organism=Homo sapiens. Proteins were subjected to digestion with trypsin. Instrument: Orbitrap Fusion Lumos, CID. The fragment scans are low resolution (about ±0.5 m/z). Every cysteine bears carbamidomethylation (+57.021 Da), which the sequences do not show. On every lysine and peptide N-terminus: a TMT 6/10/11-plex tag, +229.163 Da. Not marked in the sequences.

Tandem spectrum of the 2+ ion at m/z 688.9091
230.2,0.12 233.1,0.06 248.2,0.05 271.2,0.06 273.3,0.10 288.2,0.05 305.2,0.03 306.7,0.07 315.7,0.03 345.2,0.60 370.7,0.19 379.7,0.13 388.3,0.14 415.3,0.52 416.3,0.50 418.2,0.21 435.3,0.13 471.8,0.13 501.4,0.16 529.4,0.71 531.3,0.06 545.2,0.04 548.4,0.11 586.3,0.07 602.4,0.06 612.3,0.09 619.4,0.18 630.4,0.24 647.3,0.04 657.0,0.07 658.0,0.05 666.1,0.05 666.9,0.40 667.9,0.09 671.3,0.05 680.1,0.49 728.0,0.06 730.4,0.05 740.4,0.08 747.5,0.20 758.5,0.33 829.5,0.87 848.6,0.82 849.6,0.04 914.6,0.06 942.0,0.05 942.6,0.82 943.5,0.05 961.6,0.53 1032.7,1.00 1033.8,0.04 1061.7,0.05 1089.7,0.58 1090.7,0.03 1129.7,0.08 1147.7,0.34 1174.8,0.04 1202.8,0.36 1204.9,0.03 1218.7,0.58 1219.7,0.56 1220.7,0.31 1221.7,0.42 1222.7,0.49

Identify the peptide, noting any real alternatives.
DAITQALFLR
Probability correct: 99%
Next best: n/a

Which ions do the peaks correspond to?
y2-NH3 271.2 | y2 288.2 | b1 345.2 | a2 388.3 | y3-NH3 418.2 | y3 435.3 | a3 501.4 | b3 529.4 | y4-NH3 531.3 | y4 548.4 | b4-H2O 612.3 | y5 619.4 | b4 630.4 | prec-H2O^2+ 680.1 | b5-H2O 740.4 | y6 747.5 | b5 758.5 | b6 829.5 | y7 848.6 | y7 iso1 849.6 | a7 914.6 | b7 942.6 | b7 iso1 943.5 | y8 961.6 | y9 1032.7 | y9 iso1 1033.8 | a8 1061.7 | b8 1089.7 | b8 iso1 1090.7 | a9 1174.8 | b9 1202.8

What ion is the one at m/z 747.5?
At m/z 747.5 the ion is y6, which denotes the last 6 residues (QALFLR), charge 1+.

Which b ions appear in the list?
b1, b3, b4, b5, b6, b7, b8 and b9.

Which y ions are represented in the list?
y2, y3, y4, y5, y6, y7, y8 and y9.

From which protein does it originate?
WD repeat-containing protein 3 (WDR3, Q9UNX4), residues 150 to 159.